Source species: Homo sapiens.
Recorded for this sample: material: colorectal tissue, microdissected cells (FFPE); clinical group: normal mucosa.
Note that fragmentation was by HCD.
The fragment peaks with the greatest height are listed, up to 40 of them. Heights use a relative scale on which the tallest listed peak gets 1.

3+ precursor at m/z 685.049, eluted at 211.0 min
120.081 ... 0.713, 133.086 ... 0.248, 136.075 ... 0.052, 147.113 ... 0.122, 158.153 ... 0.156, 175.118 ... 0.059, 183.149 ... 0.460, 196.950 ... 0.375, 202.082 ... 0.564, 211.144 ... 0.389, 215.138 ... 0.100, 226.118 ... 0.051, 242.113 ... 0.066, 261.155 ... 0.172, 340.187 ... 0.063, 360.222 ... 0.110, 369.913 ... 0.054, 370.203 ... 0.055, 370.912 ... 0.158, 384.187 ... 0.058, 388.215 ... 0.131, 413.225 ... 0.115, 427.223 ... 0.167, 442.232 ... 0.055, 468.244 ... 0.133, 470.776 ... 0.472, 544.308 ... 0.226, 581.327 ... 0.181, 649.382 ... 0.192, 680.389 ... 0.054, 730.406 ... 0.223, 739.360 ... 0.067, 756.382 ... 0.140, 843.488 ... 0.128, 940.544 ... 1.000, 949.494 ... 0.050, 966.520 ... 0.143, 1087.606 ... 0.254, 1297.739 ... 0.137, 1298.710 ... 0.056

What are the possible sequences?
1. SNLSSGPLPIFPLEQLVNK 99%

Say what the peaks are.
120.081	imm. F
147.113	y1
183.149	internal PL-CO
202.082	b2
211.144	internal PL
242.113	internal SGP
261.155	y2
340.187	internal PLE
360.222	y3
384.187	b4-H2O
468.244	internal PLEQ
470.776	y8++
544.308	y9++
581.327	internal PLEQL
649.382	y11++
730.406	y6
739.360	b8-NH3
756.382	b8
843.488	y7
940.544	y8
949.494	b10-NH3
966.520	b10
1087.606	y9
1297.739	y11

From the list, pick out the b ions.
b2, b8 and b10.

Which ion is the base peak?
m/z 940.544 is assigned as y8, that is, the last 8 residues (PLEQLVNK), charge 1+.

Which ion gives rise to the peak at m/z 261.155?
The signal at m/z 261.155 is annotated y2: the last 2 residues (NK), charge 1+.

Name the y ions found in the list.
y1, y2, y3, y6, y7, y8, y9 and y11.